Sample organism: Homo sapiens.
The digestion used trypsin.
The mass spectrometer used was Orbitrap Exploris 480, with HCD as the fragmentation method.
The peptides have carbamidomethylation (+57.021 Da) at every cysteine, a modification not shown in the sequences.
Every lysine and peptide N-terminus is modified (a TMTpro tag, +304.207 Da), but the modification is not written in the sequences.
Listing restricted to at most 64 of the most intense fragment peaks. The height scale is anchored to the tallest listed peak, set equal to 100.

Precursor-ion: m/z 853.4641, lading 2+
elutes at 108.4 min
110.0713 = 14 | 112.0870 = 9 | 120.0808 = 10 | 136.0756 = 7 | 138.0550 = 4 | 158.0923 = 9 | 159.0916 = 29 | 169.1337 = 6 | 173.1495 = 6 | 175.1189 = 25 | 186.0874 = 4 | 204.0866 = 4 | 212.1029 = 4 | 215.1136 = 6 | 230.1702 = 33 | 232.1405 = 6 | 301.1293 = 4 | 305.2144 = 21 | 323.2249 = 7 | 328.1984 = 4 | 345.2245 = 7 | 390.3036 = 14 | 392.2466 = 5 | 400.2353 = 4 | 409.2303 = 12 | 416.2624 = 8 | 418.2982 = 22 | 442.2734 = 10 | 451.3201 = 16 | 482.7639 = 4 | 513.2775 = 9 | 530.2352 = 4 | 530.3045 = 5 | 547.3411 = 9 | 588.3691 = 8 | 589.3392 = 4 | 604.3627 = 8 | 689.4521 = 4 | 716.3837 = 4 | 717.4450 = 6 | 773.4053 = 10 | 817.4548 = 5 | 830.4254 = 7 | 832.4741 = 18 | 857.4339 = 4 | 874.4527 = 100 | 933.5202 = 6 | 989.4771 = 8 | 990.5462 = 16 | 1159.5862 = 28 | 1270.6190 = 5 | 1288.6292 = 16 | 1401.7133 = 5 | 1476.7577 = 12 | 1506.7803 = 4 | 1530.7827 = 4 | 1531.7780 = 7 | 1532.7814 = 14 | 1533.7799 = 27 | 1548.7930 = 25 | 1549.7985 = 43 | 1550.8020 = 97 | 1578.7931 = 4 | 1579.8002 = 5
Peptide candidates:
* LEGLDTGWNALGR (prob. 0.99)
PTMs: only the fixed ones
Molecular formula: C69[13C]7H121N19[15N]2O23
Monoisotopic mass: 1704.9120 Da
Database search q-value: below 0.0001
Explained peaks:
y1	175.1189
y2	232.1405
y3	345.2245
y4	416.2624
y5	530.3045
y6	716.3837
y7	773.4053
y8	874.4527
y9	989.4771
y11	1159.5862
y12	1288.6292
b1	418.2982
b2	547.3411
b3	604.3627
b4	717.4450
b5	832.4741
b6	933.5202
b7	990.5462
y1-NH3	158.0923
y2-NH3	215.1136
y3-NH3	328.1984
y5-NH3	513.2775
y8-NH3	857.4339
y12-H2O	1270.6190
a1	390.3036
a4	689.4521
int. NA	186.0874
int. WN	301.1293
immonium R-NH3	112.0870
immonium W	159.0916
intact tag	305.2144